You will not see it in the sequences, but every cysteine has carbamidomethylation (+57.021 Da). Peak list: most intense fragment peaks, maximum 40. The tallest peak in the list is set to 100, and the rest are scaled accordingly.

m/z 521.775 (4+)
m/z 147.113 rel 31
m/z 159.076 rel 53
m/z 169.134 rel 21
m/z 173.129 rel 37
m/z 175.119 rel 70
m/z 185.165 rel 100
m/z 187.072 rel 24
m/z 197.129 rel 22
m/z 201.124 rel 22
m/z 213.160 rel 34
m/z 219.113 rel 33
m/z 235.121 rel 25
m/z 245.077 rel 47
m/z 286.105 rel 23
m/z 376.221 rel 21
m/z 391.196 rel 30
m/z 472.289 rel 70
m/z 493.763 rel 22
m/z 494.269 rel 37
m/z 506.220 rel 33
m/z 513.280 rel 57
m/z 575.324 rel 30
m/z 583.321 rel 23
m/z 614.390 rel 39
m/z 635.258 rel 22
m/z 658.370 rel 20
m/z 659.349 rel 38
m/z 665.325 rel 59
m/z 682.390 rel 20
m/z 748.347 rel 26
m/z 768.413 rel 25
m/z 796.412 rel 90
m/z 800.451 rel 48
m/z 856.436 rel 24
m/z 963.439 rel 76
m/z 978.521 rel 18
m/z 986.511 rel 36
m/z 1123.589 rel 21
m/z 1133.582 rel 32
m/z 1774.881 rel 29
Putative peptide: IVPPHVLDHLSQLEDTDR
Match probability: 0.90
Could also be: n/a
Modifications: none; Share of listed intensity explained: 31%; Backbone bonds with an ion: 8 of 17; Protein match: Neutral metalloproteinase (prtS, A0ABY3Z6J2); Residues: 5-22; Observed mass: 2083.071 Da; Cleavage: one end was not made by the enzyme
Assignments: 175.119 y1, 391.196 y3, 506.220 y4, 635.258 y5, 748.347 y6, 963.439 y8, 1774.881 y15, 213.160 b2, 185.165 a2, 659.349 internal PPHVLD

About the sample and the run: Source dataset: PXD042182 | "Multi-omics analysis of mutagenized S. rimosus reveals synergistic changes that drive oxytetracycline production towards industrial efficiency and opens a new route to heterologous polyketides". organism=Streptomyces rimosus subsp. rimosus. Recorded for this sample: material: cells. Protease used: trypsin. The instrument was Q Exactive HF. Fragments with a clear isotope pattern were recalculated as singly charged ions.